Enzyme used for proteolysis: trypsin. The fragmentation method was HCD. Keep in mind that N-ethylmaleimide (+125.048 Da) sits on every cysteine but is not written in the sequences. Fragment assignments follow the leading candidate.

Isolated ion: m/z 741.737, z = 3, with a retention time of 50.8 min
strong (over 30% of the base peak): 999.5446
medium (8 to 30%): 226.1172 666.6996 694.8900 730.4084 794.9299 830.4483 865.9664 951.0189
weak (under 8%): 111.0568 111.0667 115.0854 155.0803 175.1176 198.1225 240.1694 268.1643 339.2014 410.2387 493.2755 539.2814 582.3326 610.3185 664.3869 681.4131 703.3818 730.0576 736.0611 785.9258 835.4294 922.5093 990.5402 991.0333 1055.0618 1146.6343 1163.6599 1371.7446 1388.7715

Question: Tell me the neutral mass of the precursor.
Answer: Multiplying (m/z − 1.00728) by 3 gives a neutral mass of 2222.189 Da.

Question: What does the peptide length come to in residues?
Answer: Residues: 23.

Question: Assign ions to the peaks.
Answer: int. PG at 155.08, y1 at 175.12, a2 at 198.12, b2 at 226.12, int. PGI at 268.16, int. PGIA at 339.20, int. PGIAA at 410.24, b5 at 493.28, int. PGIAAE at 539.28, y12^2+ at 582.33, y6-NH3 at 664.39, y21^3+ at 666.70, y6 at 681.41, y14^2+ at 694.89, y15^2+ at 730.41, prec-NH3^3+ at 736.06, y16-H2O^2+ at 785.93, y16^2+ at 794.93, y17^2+ at 830.45, b9 at 835.43, y18^2+ at 865.97, y19^2+ at 922.51, y20^2+ at 951.02, y21-H2O^2+ at 990.54, y21-NH3^2+ at 991.03, y21^2+ at 999.54, y22-NH3^2+ at 1055.06, y12-NH3 at 1146.63, y12 at 1163.66, y14-NH3 at 1371.74, y14 at 1388.77

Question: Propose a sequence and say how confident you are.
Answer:
* PQPGIAAEAPQPTAAAAPVPGRR	99%